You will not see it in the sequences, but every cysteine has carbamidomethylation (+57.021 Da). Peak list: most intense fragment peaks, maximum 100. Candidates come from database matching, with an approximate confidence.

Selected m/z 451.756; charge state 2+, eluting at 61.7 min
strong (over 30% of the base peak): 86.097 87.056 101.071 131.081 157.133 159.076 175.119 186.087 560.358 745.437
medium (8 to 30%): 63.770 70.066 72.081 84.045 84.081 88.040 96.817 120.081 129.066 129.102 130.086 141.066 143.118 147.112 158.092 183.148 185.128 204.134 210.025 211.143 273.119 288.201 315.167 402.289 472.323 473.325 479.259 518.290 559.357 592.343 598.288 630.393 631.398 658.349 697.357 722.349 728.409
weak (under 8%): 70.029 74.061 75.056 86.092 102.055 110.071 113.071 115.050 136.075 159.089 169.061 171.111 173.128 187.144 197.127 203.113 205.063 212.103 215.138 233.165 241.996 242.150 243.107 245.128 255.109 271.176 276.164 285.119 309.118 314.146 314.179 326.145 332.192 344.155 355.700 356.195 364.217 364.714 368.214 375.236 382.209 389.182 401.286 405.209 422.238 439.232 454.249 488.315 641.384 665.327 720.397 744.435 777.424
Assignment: SANASAIIR 99%
Calculated mass: 901.4981 Da
Observed mass: 901.497 Da
Termini: one end was not made by the enzyme
Peaks accounted for:
131.08 → a2
87.06 → imm(N)
86.10 → imm(L/I)
159.08 → b2
175.12 → y1
559.36 → y5
158.09 → y1-NH3
472.32 → y4
273.12 → b3
630.39 → y6
141.07 → b2-H2O
288.20 → y2
598.29 → b7-NH3
344.16 → b4
744.44 → y7
271.18 → y2-NH3
401.29 → y3
326.15 → b4-H2O
255.11 → b3-H2O

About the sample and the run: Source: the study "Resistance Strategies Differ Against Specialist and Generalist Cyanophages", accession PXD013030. Recorded for this sample: organism: Synechococcus; treatment: cyanophage infection. Proteolysis was carried out with trypsin. Which instrument and fragmentation? Q Exactive and HCD.